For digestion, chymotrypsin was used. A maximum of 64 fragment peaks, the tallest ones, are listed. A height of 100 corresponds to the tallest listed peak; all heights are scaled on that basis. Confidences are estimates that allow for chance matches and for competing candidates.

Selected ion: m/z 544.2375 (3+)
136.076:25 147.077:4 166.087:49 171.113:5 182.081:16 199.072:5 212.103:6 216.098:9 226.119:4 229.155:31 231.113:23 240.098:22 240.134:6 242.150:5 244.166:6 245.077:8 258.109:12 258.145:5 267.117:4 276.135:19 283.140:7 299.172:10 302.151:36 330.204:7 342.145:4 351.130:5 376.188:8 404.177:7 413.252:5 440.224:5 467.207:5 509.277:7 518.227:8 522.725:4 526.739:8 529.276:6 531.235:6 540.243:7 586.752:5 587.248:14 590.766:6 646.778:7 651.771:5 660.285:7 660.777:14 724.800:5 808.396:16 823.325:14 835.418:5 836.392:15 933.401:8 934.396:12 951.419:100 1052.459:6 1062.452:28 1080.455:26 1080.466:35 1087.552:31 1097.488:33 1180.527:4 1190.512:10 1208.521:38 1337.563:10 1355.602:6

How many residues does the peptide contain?
13 amino acid residues.

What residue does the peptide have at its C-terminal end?
F, phenylalanine.

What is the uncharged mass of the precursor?
Neutral mass = 3 × (m/z − 1.00728) = 1629.691 Da.

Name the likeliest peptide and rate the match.
KERDGSYDEQEQF
Confidence: 99%

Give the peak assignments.
136.08 (immonium Y), 166.09 (y1+), 240.10 (internal EQ-H2O), 240.13 (b2-H2O+), 245.08 (internal DE), 258.11 (internal EQ), 258.15 (b2+), 276.14 (y2-H2O+), 467.21 (b8-H2O++), 529.28 (b4+), 660.29 (b11-H2O++), 660.78 (b11-NH3++), 724.80 (b12-NH3++), 808.40 (a7+), 836.39 (b7+), 933.40 (b8-H2O+), 934.40 (b8-NH3+), 951.42 (b8+), 1052.46 (a9+), 1062.45 (b9-H2O+), 1080.46 (b9+), 1180.53 (a10+), 1190.51 (b10-H2O+), 1208.52 (b10+), 1337.56 (b11+)

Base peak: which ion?
m/z 951.419 corresponds to b8+, i.e. the first 8 residues (KERDGSYD), charge 1+.

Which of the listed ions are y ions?
y1.

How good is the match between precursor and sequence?
Calculated m/z: 544.2375; error: 0.0 ppm.